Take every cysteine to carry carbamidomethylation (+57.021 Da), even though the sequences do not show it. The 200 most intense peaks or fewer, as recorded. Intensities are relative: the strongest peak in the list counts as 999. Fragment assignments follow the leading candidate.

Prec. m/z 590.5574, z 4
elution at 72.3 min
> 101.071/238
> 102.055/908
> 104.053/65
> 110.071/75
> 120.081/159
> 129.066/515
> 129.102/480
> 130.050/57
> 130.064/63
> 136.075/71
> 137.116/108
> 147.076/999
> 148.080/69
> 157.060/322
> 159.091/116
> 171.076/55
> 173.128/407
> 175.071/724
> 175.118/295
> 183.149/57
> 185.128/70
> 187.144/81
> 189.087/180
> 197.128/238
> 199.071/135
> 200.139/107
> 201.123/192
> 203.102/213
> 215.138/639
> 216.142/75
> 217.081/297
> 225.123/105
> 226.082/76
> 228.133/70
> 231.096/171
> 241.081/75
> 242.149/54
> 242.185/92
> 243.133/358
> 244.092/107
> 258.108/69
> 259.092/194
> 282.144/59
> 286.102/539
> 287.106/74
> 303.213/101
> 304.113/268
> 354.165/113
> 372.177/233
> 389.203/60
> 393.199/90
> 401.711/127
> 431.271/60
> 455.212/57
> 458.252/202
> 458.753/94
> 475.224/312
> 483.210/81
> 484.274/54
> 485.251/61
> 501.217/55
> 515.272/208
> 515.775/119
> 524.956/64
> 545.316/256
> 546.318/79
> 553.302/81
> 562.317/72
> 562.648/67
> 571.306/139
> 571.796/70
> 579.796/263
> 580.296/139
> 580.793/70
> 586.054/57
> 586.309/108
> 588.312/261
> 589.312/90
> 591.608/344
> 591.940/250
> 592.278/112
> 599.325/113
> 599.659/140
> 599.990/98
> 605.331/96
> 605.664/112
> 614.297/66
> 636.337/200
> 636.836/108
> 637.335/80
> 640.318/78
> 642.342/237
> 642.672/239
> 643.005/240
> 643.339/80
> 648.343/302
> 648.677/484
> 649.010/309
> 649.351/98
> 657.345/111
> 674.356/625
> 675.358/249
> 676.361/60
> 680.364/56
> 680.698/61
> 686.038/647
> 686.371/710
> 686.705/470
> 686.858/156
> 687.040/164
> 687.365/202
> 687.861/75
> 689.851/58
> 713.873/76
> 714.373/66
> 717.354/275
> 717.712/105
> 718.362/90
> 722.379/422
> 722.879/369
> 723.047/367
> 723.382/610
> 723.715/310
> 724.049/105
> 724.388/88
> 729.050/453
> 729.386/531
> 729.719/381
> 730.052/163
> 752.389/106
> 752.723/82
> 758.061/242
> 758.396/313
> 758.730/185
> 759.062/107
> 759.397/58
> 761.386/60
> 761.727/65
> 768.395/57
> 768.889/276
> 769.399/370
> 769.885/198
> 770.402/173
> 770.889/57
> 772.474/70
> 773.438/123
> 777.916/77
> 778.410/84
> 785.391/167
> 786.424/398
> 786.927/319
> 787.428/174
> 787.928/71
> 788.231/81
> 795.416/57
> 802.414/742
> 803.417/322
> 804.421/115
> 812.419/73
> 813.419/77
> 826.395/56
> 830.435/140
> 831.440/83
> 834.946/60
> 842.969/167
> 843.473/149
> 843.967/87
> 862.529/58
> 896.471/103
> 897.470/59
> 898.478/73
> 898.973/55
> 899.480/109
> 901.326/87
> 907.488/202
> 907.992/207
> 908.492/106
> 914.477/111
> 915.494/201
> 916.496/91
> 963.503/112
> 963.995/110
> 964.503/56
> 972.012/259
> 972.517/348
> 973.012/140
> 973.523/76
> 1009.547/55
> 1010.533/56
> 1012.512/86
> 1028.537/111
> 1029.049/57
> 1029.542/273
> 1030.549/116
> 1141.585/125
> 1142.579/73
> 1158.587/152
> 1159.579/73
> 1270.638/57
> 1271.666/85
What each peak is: y1 175.118, y2 303.213, y3 431.271, y4 545.316, y5 674.356, y6 802.414, y6++ 401.711, y7 915.494, y7++ 458.252, y8 1029.542, y8++ 515.272, y9 1158.587, y9++ 579.796, y10 1271.666, y10++ 636.337, y11++ 686.858, y12++ 722.379, y13++ 786.424, y14++ 842.969, y14+++ 562.317, y15++ 907.488, y15+++ 605.331, y16++ 972.012, y16+++ 648.343, y17+++ 686.038, y18+++ 729.050, y19+++ 758.061, b2 175.071, b3 304.113, y6-NH3 785.391, y6-NH3++ 393.199, y7-NH3 898.478, y8-NH3 1012.512, y12-NH3++ 713.873, y13-NH3++ 777.916, y16-NH3++ 963.503, b2-H2O 157.060, b3-H2O 286.102, b9-H2O++ 485.251, a2 147.076, precursor-H2O++++ 586.054, TI-CO internal 187.144, SE-CO internal 189.087, TI-H2O internal 197.128, SE-H2O internal 199.071, KA internal 200.139, TI internal 215.138, SE internal 217.081, EI-H2O internal 225.123, EN-H2O internal 226.082, NL internal 228.133, EE-CO internal 231.096, EE-H2O internal 241.081, LQ internal 242.149, LK internal 242.185, EI internal 243.133, EN internal 244.092, QE internal 258.108, EE internal 259.092, EIE-H2O internal 354.165, EIE internal 372.177, EIEE internal 501.217, Imm-Q 101.071, Imm-E 102.055, a2 M+1 148.080, TI internal M+1 216.142, b3-H2O M+1 287.106, y7++ M+1 458.753, y8++ M+1 515.775, y4 M+1 546.318, y14+++ M+1 562.648, y9++ M+1 580.296, y9++ M+2 580.793, precursor-H2O++++ M+1 586.309, y15+++ M+1 605.664, y10++ M+1 636.836, y10++ M+2 637.335, y16+++ M+1 648.677, y16+++ M+2 649.010, y5 M+1 675.358, y5 M+2 676.361, y17+++ M+1 686.371, y17+++ M+2 686.705, y17+++ M+3 687.040, y11++ M+1 687.365, y11++ M+2 687.861, y12-NH3++ M+1 714.373, y12++ M+1 722.879, y12++ M+2 723.382, y18+++ M+1 729.386, y18+++ M+2 729.719, y18+++ M+3 730.052, y19+++ M+1 758.396, y19+++ M+2 758.730, y19+++ M+3 759.062, y13-NH3++ M+1 778.410, y13++ M+1 786.927, y13++ M+2 787.428, y13++ M+3 787.928, y6 M+1 803.417, y6 M+2 804.421, y14++ M+1 843.473, y14++ M+2 843.967, y15++ M+1 907.992, y15++ M+2 908.492, y7 M+1 916.496, y16++ M+1 972.517, y16++ M+2 973.012, y8 M+1 1030.549
Likeliest peptide: SSEIEELKATIENLQENQKR
Reliability: confident, 99%
Elemental formula: C98H167N29O38
Theoretical neutral mass: 2358.2027 Da
From protein: Pericentrin (PCNT, O95613)
Taxon: Homo sapiens

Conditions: Sample organism: Homo sapiens. Recorded for this sample: extract: whole proteome; method: triplex SILAC (light/medium/heavy), basic reversed-phase fractionation, Q Exactive; silac mix: light lenalidomide 1 uM, medium lenalidomide 10 uM, heavy DMSO; fraction: 08. Proteins were proteolysed with trypsin. Which fragmentation method? HCD.